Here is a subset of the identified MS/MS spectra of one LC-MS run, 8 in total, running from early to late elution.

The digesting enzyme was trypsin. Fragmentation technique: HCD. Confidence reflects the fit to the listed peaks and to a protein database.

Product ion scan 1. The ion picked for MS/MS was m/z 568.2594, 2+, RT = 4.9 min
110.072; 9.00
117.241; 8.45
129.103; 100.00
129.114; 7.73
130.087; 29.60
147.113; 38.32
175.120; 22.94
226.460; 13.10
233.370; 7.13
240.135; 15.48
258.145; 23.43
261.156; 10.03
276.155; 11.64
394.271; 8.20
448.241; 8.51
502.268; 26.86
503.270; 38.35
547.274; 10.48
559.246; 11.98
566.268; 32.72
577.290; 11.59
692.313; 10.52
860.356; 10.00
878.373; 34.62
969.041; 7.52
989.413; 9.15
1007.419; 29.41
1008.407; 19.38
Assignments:
147.113 y1
276.155 y2
448.241 y4
577.290 y5
692.313 y6
878.373 y8
1007.419 y9
258.145 b2
559.246 b5
860.356 b8
989.413 b9
129.103 y1-H2O
130.087 y1-NH3
240.135 b2-H2O
What it could be:
- KEGEDETAEK	high, 99%
Explained intensity: 61%
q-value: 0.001

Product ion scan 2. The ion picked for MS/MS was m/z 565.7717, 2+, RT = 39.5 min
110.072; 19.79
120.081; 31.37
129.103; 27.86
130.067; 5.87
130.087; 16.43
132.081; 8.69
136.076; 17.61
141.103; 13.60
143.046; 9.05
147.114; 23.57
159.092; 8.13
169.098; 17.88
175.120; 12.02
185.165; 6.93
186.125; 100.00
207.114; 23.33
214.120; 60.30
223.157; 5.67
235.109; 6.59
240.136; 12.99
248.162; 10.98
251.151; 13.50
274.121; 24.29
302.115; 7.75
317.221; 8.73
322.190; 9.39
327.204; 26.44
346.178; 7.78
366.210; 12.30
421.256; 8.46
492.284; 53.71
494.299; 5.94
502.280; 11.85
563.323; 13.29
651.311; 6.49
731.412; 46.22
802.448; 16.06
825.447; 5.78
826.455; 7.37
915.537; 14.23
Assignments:
147.114 y1
494.299 y4
235.109 b2
129.103 y1-H2O
130.087 y1-NH3
207.114 a2
120.081 Imm-F
What it could be:
- SFESADISFK	fairly high, 90%
Explained intensity: 18%
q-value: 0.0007

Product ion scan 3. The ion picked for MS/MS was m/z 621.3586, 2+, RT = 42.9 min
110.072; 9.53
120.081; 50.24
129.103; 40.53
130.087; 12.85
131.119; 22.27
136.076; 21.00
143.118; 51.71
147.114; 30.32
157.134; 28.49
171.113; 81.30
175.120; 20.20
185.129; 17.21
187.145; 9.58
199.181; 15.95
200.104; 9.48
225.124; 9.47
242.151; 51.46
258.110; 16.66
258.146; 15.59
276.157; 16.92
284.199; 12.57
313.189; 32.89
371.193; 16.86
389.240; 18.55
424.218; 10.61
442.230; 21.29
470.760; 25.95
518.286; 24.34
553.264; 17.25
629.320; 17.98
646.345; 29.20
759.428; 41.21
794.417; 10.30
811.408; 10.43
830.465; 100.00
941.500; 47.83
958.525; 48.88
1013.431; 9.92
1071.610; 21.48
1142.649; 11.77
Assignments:
147.114 y1
276.157 y2
389.240 y3
518.286 y4
646.345 y5
759.428 y6
830.465 y7
958.525 y8
1071.610 y9
1142.649 y10
171.113 b2
284.199 b3
129.103 y1-H2O
130.087 y1-NH3
258.146 y2-H2O
629.320 y5-NH3
941.500 y8-NH3
470.760 y8-H2O 2+
143.118 a2
157.134 int(AI-CO)
185.129 int(AI)
200.104 int(QA)
242.151 int(IQ)
258.110 int(QE)
313.189 int(AIQ)
371.193 int(LQE)
442.230 int(ALQE)
What it could be:
- VAIQALQEIEK	high, 99%
Explained intensity: 80%
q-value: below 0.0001

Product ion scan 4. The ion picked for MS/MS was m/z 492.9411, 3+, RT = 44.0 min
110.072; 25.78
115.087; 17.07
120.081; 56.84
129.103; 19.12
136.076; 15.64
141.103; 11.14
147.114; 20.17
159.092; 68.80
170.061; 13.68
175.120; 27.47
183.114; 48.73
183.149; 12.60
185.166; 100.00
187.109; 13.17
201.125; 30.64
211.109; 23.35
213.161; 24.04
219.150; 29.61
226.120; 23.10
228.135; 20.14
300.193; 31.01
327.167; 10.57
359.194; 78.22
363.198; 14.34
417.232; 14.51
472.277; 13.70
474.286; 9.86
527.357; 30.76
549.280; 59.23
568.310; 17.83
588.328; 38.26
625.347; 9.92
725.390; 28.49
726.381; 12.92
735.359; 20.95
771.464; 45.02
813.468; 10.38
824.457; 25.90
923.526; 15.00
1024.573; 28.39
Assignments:
175.120 y1
474.286 y3
588.328 y4
725.390 y5
363.198 y5 2+
824.457 y6
923.526 y7
1024.573 y8
625.347 y10 2+
417.232 y10 3+
228.135 b2
568.310 y9-NH3 2+
211.109 b2-NH3
300.193 int(TVV)
327.167 int(PQT)
110.072 Imm-H
159.092 Imm-W
What it could be:
- LNPQTVVHNWLR	high, 99%
Explained intensity: 37%
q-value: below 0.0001

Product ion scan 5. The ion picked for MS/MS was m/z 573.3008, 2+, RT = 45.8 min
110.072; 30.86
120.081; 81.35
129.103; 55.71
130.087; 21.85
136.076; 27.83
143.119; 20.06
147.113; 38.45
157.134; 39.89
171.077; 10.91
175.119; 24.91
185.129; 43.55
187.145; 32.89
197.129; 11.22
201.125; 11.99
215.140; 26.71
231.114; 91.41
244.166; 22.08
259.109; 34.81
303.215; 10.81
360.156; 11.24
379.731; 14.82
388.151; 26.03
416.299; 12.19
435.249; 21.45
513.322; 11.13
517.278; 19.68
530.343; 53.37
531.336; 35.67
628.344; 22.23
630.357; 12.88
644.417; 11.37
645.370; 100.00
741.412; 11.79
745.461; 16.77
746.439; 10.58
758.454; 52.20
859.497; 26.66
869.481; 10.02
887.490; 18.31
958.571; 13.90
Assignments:
147.113 y1
303.215 y2
416.299 y3
530.343 y4
645.370 y5
758.454 y6
379.731 y6 2+
887.490 y7
259.109 b2
388.151 b3
129.103 y1-H2O
130.087 y1-NH3
628.344 y5-NH3
869.481 y7-H2O
435.249 y7-H2O 2+
231.114 a2
360.156 a3
120.081 Imm-F
What it could be:
- [Gln->pyro-Glu]-QFELDNLRK	high, 99%
Explained intensity: 59%
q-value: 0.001

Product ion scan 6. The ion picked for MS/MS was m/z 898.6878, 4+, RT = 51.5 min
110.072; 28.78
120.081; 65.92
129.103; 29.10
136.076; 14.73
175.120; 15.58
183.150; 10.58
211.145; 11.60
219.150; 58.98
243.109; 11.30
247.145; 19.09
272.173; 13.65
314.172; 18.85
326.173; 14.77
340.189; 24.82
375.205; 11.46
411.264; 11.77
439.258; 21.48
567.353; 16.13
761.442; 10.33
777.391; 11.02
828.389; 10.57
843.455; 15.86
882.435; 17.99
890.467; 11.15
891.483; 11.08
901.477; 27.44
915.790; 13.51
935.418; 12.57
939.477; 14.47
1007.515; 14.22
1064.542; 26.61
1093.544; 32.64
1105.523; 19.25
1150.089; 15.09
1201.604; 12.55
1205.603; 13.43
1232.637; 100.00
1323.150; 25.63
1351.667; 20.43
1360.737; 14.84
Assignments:
175.120 y1
901.477 y8
1064.542 y9
1201.604 y10
1007.515 y17 2+
1093.544 y19 2+
1150.089 y20 2+
1323.150 y23 2+
882.435 y23 3+
247.145 b2
375.205 b3
136.076 y2-NH3 2+
1205.603 y21-NH3 2+
219.150 a2
243.109 int(QN)
110.072 Imm-H
120.081 Imm-F
What it could be:
- FVQNNSSAVSMQIGDHVQLAYTHYNESAVLP[Oxidation]R	fairly high, 85%
Explained intensity: 48%

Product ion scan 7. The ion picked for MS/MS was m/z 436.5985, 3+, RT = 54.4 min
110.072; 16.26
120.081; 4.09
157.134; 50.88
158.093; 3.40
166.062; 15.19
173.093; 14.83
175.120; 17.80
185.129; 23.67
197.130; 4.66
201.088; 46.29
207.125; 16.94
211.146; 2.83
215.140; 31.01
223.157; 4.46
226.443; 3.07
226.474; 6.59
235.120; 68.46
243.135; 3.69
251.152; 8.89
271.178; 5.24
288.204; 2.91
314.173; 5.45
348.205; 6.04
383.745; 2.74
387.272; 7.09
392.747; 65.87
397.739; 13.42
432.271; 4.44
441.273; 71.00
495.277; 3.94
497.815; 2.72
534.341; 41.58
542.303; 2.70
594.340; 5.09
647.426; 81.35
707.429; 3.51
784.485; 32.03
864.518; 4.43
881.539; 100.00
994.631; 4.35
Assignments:
175.120 y1
288.204 y2
387.272 y3
534.341 y4
647.426 y5
784.485 y6
392.747 y6 2+
881.539 y7
441.273 y7 2+
994.631 y8
497.815 y8 2+
185.129 b2
314.173 b3
158.093 y1-NH3
271.178 y2-NH3
864.518 y7-NH3
157.134 a2
173.093 int(AE-CO)
201.088 int(AE)
207.125 int(PH-CO)
211.146 int(IP)
215.140 int(EI-CO)
223.157 int(HL-CO)
235.120 int(PH)
243.135 int(EI)
251.152 int(HL)
348.205 int(IPH)
594.340 int(PHLFV)
707.429 int(PHLFVL)
110.072 Imm-H
120.081 Imm-F
What it could be:
- LAEIPHLFVLR	high, 99%
Explained intensity: 93%
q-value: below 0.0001

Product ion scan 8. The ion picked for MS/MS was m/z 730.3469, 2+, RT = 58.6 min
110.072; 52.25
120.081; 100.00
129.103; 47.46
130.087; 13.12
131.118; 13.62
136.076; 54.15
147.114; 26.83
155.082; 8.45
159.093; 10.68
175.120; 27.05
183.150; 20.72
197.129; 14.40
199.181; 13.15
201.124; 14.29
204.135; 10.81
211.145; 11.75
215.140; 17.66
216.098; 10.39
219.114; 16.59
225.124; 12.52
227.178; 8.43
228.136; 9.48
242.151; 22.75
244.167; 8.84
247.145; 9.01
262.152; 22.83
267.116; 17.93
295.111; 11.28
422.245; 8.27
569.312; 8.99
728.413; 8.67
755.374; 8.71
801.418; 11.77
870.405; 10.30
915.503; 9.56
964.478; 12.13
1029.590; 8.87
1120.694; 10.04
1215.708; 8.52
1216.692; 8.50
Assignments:
147.114 y1
422.245 y3
569.312 y4
755.374 y6
870.405 y7
242.151 b3
129.103 y1-H2O
130.087 y1-NH3
120.081 Imm-F
What it could be:
- GALSNFDADFFQK	high, 99%
Explained intensity: 34%
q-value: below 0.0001